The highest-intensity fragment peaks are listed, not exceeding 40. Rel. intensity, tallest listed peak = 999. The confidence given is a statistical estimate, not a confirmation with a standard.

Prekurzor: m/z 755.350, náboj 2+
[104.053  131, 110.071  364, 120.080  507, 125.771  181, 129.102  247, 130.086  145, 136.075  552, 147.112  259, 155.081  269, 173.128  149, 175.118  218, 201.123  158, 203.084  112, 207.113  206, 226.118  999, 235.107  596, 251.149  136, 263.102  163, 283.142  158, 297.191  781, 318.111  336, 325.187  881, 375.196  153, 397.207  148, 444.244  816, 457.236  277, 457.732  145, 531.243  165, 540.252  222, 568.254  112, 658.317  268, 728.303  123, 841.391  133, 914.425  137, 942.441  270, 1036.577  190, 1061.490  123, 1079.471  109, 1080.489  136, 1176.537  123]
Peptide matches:
1. MADLHTLSEDSYK (0.99)
Mods: none
Molecular formula: C64H100N16O24S
Theoretical neutral mass: 1508.6817 Da
Share of listed intensity explained: 31%
Protein: 14-3-3 protein sigma (SFN, P31947)
Measured neutral mass: 1508.685 Da
Order not shown by the fragments: M1-A2, S8-D10, S11-Y12
Annotation: 104.053 imm. M | 110.071 imm. H | 129.102 y1-H2O | 130.086 y1-NH3 | 136.075 imm. Y | 147.112 y1 | 203.084 b2 | 318.111 b3 | 397.207 y3 | 531.243 y9-H2O(2+) | 540.252 y9(2+) | 568.254 b5 | 728.303 y6 | 841.391 y7 | 942.441 y8 | 1061.490 y9-H2O

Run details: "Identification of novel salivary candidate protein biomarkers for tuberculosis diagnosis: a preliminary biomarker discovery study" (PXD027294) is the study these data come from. Organism(s): Homo sapiens. Recorded for this sample: material: saliva. Digestion enzyme: trypsin. Acquired on Q Exactive with HCD.